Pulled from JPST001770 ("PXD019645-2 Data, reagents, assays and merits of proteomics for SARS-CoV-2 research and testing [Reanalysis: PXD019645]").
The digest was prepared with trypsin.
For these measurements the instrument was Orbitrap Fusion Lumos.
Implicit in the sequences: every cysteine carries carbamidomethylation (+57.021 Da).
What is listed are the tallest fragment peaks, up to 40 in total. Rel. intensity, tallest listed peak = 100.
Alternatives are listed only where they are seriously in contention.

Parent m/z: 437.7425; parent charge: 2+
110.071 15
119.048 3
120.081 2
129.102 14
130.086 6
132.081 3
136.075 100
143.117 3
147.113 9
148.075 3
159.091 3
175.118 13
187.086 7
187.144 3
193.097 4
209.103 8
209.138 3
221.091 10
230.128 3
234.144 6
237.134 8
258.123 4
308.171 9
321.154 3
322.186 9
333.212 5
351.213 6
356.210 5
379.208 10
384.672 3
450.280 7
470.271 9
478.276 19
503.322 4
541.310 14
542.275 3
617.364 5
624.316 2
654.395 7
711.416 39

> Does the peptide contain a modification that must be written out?
No, none to report.

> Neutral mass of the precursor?
With 1.00728 as the proton mass, (m/z − 1.00728) × 2 = 873.470 Da.

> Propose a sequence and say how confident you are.
YGLAHVSK
How sure: 99%

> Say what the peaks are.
[(110.071, "immonium H"), (129.102, "y1-H2O+"), (130.086, "y1-NH3+"), (136.075, "immonium Y"), (147.113, "y1+"), (193.097, "a2+"), (209.103, "int(AH)"), (209.138, "int(HV-CO)"), (221.091, "b2+"), (234.144, "y2+"), (237.134, "int(HV)"), (308.171, "int(AHV)"), (322.186, "int(LAH)"), (333.212, "y3+"), (356.210, "y7++"), (379.208, "int(GLAH)"), (470.271, "y4+"), (541.310, "y5+"), (542.275, "b5+"), (654.395, "y6+"), (711.416, "y7+")]

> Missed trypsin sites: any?
None.

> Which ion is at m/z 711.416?
m/z 711.416: y7+, the last 7 residues (GLAHVSK), charge 1+.

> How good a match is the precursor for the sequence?
Calc. m/z 437.7427, error -0.5 ppm.